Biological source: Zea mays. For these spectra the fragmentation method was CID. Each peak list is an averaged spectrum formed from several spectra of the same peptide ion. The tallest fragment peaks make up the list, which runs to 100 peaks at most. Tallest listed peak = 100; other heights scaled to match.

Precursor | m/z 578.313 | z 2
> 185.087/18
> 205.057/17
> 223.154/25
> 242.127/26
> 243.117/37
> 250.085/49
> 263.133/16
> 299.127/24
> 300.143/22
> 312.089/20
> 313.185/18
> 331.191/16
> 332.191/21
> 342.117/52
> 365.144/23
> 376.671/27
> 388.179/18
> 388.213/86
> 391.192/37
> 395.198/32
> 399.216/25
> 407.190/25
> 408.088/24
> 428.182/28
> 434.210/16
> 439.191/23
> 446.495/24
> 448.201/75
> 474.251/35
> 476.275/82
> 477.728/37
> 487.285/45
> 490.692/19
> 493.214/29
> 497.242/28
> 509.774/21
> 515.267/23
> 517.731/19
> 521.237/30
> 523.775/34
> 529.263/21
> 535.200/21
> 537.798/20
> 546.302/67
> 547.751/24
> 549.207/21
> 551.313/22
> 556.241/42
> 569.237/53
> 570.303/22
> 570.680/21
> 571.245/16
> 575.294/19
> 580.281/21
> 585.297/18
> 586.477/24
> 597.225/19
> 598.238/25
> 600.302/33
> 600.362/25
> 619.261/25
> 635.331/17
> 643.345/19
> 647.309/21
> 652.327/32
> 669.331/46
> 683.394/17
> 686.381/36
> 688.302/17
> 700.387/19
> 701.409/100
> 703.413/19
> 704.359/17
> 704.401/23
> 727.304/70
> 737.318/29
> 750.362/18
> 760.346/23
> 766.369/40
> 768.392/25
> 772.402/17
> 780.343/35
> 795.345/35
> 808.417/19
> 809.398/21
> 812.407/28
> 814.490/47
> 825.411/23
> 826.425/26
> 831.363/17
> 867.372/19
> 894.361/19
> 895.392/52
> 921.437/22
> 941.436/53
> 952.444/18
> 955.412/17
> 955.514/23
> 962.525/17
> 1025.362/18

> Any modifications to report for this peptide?
Yep: oxidation on M1.

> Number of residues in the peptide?
A total of 11 residues.

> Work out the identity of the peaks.
331.191  y3
388.213  y4
487.285  y5
600.362  y6
701.409  y7
814.490  y8
476.275  y9(2+)
205.057  b2
342.117  b3
556.241  b5
669.331  b6
768.392  b7
825.411  b8
313.185  y3-H2O
683.394  y7-H2O
704.401  b7-CH4SO
546.302  prec-CH4SO(2+)

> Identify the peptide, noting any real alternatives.
M(+15.99)GHITIVGPSK [near certain]

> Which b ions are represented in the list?
b2, b3, b5, b6, b7 and b8.

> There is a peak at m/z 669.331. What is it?
m/z 669.331 = b6; the first 6 residues (MGHITI), charge 1+.

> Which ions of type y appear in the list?
y3, y4, y5, y6, y7, y8 and y9.